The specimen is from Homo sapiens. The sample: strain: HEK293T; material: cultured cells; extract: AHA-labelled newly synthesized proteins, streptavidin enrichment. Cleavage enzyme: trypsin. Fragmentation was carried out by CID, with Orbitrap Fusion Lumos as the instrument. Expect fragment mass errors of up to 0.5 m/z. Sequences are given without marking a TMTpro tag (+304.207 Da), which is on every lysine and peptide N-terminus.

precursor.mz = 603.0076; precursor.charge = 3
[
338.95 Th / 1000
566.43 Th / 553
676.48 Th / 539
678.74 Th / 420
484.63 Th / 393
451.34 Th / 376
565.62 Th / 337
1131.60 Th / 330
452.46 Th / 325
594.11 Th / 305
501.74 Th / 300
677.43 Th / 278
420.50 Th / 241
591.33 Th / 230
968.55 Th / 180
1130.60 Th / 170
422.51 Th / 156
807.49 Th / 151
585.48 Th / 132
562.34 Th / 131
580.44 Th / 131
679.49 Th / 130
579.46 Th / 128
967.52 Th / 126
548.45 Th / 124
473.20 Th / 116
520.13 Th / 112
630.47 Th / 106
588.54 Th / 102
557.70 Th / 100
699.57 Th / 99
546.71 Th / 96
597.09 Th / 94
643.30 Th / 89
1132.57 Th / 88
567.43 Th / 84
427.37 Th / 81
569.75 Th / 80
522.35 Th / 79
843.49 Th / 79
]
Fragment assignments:
ion	m/z
y1	451.34
y2	522.35
y3	579.46
y4	676.48
y4++	338.95
y5++	420.50
b5	967.52
b5++	484.63
b6	1130.60
b6++	565.62
b8++	643.30
b9++	678.74
y3-NH3	562.34
precursor-H2O+++	597.09
y4 13C	677.43
ID: FWTEVYPGAK selected as M+1 (0.90)
Molecular formula: C75[13C]14H130N14[15N]4O21
Intensity explained: 51%
Order not fixed by the main ion series: F1-V5